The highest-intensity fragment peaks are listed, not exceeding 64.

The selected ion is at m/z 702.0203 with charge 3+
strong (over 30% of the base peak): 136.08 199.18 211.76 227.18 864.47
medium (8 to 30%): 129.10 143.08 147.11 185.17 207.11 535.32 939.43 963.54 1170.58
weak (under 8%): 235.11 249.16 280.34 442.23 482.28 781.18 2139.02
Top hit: ILYAMNDLGM[Oxidation]TSDKPYKK
Certainty: toss-up
Fragment matches:
* 129.10 = y1-H2O+
* 136.08 = immonium Y
* 147.11 = y1+
* 199.18 = a2+
* 207.11 = int YA-CO
* 227.18 = b2+
* 235.11 = int YA
* 535.32 = y4+
* 1170.58 = y10+

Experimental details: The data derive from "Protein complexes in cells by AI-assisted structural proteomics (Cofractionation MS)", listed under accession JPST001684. Source species: Bacillus subtilis subsp. subtilis str. 168. Experimental condition: strain: 168. Protease for the digest: trypsin. Measured on Q Exactive.